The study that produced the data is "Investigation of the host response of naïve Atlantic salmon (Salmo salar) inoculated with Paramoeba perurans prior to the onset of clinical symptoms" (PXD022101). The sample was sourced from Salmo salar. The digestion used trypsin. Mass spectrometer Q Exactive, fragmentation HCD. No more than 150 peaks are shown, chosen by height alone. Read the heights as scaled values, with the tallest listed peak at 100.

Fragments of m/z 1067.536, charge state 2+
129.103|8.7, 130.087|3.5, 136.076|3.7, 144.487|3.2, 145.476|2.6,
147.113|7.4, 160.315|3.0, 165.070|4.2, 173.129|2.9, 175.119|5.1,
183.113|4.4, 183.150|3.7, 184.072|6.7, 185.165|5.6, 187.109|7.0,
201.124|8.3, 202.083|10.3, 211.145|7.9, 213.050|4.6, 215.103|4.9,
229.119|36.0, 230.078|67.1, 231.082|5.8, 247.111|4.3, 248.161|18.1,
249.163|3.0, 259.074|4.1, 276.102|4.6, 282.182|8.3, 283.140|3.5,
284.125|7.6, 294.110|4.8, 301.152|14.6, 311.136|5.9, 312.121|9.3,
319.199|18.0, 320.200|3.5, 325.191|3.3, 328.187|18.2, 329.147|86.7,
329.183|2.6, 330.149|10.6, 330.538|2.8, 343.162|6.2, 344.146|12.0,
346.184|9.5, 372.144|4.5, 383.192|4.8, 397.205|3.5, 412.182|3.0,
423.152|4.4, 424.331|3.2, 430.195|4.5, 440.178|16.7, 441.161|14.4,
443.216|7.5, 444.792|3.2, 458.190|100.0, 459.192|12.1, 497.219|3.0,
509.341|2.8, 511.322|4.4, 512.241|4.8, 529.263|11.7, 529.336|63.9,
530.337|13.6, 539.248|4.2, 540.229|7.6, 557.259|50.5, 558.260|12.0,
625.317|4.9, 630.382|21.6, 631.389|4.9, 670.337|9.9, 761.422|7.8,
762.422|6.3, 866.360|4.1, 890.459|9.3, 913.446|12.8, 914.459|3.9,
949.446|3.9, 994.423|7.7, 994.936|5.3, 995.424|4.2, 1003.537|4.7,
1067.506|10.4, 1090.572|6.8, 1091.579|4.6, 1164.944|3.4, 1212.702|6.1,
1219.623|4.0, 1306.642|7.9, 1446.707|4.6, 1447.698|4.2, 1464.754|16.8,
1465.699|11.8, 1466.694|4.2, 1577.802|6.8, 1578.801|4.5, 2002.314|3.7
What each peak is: y1-18 (129.103), y1-17 (130.087), y1 (147.113), internal SL-28 (173.129), internal SL-18 (183.113), internal PL-28 (183.150), internal DV-28 (187.109), internal SL (201.124), a2 (202.083), internal PL (211.145), b2-17 (213.050), internal DV (215.103), internal VE (229.119), b2 (230.078), b2 13C (231.082), y2 (248.161), y2 13C (249.163), internal PLA (282.182), a3 (301.152), b3-18 (311.136), b3-17 (312.121), y3 (319.199), y3 13C (320.200), internal VEV (328.187), b3 (329.147), internal MTP (330.149), internal DVE (344.146), a4 (430.195), b4-18 (440.178), b4-17 (441.161), internal DVEV (443.216), b4 (458.190), internal EMTP (459.192), y5-18 (511.322), a5 (529.263), y5 (529.336), y5 13C (530.337), b5-18 (539.248), b5-17 (540.229), b5 (557.259), b5 13C (558.260), y6 (630.382), y6 13C (631.389), b6 (670.337), y7 (761.422), y7 13C (762.422), y8 (890.459), y9 (1003.537), y10 (1090.572), y10 13C (1091.579), y11 (1219.623), y12 (1306.642), y14-18 (1446.707), y14-18 13C (1447.698), y15 (1577.802), y15 13C (1578.801)
Call: NDVEVIGTSESLEMTPLATK
Conf.: 0.99
Modified residues: none
Theoretical neutral mass: 2133.0511 Da
Share of listed intensity explained: 78%
Cleavages seen: 16 of 19
Measured neutral mass: 2133.057 Da
Residues the ladder does not order: N1-D2, G7-T8, P16-L17